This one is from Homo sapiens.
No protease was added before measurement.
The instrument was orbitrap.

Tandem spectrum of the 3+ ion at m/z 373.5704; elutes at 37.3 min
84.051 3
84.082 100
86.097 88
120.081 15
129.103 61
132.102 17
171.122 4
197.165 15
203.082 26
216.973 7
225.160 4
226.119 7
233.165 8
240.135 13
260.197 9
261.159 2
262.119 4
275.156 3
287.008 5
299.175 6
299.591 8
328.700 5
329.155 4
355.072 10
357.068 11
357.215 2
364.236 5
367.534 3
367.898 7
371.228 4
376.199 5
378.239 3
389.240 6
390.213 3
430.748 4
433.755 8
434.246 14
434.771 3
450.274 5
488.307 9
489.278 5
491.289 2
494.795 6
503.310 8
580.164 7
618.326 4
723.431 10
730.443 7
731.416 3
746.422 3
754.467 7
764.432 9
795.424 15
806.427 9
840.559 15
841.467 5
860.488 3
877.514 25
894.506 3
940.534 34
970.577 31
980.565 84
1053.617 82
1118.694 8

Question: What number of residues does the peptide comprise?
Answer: Residue count: 9.

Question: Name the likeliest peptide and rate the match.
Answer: KIFNKVEKI
Estimated probability: 99%

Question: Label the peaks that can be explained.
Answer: imm K-17 (84.08); imm L/I (86.10); b(8)-17 (970.58); y(7) (877.51); y(1) (132.10); imm F (120.08); y(2) (260.20); y(4) (488.31); p (1118.69); y(6) (730.44); y(3) (389.24); internal FNKV (489.28); y(7)-17^2 (430.75); y(3)-18 (371.23); b(2)-17 (225.16); y(7)-17 (860.49); internal FNK (390.21); internal KVE (357.22)

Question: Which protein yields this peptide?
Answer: tRNA (cytosine(72)-C(5))-methyltransferase NSUN6 (NSUN6, Q8TEA1), residues 267 to 275.

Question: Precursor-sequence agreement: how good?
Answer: We calculate m/z 373.5693, so the error is +3.1 ppm.